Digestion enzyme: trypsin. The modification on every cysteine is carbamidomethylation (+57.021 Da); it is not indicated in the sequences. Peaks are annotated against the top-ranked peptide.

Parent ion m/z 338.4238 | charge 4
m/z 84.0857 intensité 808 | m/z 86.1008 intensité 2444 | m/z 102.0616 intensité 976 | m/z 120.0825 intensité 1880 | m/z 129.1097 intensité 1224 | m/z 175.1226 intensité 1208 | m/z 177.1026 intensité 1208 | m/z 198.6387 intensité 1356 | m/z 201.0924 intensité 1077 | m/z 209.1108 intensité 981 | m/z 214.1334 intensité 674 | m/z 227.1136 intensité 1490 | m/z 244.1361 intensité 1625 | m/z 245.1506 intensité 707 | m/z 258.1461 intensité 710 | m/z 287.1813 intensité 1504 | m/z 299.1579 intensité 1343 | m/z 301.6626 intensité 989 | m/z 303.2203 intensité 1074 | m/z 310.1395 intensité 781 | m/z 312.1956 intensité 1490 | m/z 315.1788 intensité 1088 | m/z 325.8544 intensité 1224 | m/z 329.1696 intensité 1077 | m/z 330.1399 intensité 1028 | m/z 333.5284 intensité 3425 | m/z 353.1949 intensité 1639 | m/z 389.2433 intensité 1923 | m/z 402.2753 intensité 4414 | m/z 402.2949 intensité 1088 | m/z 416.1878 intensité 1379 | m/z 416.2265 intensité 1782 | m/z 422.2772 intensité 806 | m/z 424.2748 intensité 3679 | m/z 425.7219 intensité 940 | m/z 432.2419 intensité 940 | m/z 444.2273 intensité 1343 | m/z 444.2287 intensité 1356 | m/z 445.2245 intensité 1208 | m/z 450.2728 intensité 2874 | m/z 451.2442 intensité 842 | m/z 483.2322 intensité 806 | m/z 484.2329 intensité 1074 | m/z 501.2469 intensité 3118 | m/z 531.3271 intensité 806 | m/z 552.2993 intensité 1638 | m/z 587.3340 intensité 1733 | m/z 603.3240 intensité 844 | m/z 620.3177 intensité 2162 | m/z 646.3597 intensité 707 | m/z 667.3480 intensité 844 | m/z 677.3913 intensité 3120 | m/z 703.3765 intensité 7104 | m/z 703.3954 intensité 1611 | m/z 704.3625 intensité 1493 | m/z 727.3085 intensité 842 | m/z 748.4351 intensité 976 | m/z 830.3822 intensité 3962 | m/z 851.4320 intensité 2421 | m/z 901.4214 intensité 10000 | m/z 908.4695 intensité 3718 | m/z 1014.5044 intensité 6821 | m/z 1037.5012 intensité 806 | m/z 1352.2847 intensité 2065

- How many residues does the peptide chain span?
  It contains 12 residues.

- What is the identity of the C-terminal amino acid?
  The residue is arginine (R).

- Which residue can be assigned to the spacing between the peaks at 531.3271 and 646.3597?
  The gap is 115.0326, which matches aspartate (D), residue mass 115.0269.

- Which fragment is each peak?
  y3 (402.2753), y4 (531.3271), y5 (646.3597), y6 (703.3765), y7(2+) (425.7219), b2 (244.1361), b3 (315.1788), b4 (444.2273), b5 (501.2469), y8-H2O(2+) (445.2245), b2-NH3 (227.1136), b5-H2O (483.2322), a3 (287.1813), a4 (416.2265), imm F (120.0825)

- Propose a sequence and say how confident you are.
  SRAEGFGDEVKR
Match probability: 99%

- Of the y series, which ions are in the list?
  y3, y4, y5, y6 and y7.

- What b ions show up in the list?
  b2, b3, b4 and b5.